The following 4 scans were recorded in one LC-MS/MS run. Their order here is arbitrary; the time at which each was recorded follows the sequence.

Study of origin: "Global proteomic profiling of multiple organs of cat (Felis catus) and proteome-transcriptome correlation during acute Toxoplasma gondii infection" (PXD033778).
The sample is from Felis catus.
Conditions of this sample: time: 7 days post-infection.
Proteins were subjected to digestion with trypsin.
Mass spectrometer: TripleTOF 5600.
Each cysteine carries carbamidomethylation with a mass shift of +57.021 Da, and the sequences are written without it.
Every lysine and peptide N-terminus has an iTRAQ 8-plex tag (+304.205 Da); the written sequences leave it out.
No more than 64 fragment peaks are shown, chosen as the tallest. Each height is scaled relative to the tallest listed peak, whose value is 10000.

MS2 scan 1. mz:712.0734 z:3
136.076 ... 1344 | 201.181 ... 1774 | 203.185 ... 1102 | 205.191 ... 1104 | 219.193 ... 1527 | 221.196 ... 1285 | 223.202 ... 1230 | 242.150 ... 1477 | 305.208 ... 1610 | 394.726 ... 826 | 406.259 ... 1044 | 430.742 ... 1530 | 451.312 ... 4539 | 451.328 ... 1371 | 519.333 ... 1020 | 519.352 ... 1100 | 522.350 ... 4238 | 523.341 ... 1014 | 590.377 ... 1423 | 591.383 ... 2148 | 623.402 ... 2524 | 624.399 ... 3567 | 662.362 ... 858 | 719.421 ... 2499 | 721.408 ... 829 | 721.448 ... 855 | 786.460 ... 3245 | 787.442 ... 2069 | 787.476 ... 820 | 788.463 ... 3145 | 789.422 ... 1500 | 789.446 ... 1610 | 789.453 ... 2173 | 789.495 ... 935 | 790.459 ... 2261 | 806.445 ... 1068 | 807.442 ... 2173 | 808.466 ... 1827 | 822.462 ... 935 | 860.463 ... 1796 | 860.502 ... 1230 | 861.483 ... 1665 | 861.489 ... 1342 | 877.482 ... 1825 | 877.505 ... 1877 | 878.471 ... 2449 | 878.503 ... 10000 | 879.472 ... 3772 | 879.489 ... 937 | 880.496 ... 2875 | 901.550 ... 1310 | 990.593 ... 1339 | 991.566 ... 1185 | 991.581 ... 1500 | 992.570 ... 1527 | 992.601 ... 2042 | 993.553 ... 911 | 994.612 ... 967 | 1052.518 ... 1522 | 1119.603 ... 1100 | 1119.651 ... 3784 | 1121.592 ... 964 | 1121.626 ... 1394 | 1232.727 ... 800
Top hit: TLAESALQM[+15.9949]LYAAK 0.99
Assignments: 136.076 = Imm-Y | 305.208 = whole tag | 406.259 = b1 | 451.312 = y1 | 519.352 = b2 | 522.350 = y2 | 590.377 = b3 | 719.421 = b4 | 806.445 = b5 | 877.482 = b6 | 990.593 = b7
tR = 51.4 min

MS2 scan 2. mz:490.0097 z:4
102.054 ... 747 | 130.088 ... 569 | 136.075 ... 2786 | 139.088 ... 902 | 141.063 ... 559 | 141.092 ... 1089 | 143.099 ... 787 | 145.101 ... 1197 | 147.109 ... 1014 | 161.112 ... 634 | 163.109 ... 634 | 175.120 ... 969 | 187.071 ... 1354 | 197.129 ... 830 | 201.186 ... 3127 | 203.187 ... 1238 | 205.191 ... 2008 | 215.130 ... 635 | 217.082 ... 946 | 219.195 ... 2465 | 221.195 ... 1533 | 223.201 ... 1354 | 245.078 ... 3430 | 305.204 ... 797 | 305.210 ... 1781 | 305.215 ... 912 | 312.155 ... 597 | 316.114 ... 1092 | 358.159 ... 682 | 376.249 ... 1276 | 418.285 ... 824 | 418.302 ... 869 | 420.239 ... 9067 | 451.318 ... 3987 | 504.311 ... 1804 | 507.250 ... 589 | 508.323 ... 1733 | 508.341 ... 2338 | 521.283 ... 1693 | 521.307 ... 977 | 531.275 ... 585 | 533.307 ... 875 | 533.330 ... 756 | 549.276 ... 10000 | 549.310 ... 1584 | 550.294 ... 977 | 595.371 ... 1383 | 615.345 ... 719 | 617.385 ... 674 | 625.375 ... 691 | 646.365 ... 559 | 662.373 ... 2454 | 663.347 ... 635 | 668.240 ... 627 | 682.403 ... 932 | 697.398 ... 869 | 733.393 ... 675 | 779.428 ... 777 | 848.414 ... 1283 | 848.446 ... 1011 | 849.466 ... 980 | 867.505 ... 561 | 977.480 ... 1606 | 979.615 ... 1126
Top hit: DELADEIANSSGK 0.99
Assignments: 102.054 = Imm-E | 305.210 = whole tag | 316.114 = int(ADE) | 358.159 = int(DEI) | 420.239 = b1 | 451.318 = y1 | 508.341 = y2 | 521.283 = a2 | 531.275 = b2-H2O | 549.276 = b2 | 595.371 = y3 | 662.373 = b3 | 682.403 = y4 | 733.393 = b4 | 779.428 = y5-NH3 | 848.446 = b5 | 849.466 = y6-H2O | 977.480 = b6
tR = 32.6 min

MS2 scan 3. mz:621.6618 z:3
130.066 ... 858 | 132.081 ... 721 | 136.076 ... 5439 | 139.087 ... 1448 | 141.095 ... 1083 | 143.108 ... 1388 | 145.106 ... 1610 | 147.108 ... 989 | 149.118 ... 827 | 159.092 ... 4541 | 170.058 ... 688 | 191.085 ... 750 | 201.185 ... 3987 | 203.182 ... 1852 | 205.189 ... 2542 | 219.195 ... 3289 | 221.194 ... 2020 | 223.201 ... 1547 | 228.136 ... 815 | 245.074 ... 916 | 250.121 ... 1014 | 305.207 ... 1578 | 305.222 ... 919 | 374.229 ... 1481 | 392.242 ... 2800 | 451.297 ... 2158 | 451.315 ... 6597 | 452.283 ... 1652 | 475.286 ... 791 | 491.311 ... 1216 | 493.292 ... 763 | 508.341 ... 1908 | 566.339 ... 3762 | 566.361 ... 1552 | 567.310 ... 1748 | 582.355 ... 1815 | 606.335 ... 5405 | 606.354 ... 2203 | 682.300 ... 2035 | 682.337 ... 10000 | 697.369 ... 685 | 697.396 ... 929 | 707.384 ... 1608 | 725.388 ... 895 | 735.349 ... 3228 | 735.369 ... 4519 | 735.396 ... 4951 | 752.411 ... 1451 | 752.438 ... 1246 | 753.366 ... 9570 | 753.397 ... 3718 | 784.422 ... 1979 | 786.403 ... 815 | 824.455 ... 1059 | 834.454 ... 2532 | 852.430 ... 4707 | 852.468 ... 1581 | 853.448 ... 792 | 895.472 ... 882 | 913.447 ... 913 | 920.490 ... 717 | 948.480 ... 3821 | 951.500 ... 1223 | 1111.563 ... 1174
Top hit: SVDEVNYWDK 0.99
Assignments: 136.076 = Imm-Y | 159.092 = Imm-W | 392.242 = b1 | 451.315 = y1 | 491.311 = b2 | 566.339 = y2 | 606.335 = b3 | 707.384 = a4 | 735.369 = b4 | 735.396 = y3-NH3 | 752.411 = y3 | 834.454 = b5 | 920.490 = a6 | 948.480 = b6 | 1111.563 = b7
tR = 31.6 min

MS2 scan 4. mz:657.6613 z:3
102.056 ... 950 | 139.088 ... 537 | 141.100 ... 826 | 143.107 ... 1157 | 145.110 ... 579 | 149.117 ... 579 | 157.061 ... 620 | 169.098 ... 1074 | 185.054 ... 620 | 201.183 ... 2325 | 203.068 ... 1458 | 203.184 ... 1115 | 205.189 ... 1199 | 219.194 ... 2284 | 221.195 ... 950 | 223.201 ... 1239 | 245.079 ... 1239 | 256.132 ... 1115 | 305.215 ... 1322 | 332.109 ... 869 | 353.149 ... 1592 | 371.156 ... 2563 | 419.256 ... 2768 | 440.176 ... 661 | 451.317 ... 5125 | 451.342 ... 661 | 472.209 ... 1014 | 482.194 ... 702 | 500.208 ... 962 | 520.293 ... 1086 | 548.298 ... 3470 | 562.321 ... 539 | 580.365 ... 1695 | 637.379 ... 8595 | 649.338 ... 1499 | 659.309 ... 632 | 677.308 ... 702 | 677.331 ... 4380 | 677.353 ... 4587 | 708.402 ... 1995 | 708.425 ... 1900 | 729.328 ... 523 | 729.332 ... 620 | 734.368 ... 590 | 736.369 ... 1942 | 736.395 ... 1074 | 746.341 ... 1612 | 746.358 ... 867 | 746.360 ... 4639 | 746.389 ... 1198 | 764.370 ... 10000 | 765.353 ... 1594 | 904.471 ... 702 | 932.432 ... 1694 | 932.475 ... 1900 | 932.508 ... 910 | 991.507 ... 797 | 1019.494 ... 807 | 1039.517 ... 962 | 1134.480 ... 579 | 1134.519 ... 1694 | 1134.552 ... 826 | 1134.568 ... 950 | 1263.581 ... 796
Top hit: NEESPASDEAGEK 0.99
Assignments: 102.056 = Imm-E | 141.100 = int(PA-CO) | 169.098 = int(PA) | 245.079 = int(DE) | 305.215 = whole tag | 332.109 = int(SDE) | 371.156 = int(PASD) | 419.256 = b1 | 451.317 = y1 | 548.298 = b2 | 580.365 = y2 | 637.379 = y3 | 649.338 = a3 | 677.331 = b3 | 708.425 = y4 | 746.360 = b4-H2O | 764.370 = b4 | 904.471 = a6 | 932.475 = b6 | 1019.494 = b7 | 1039.517 = y7 | 1134.519 = b8 | 1263.581 = b9
tR = 15.4 min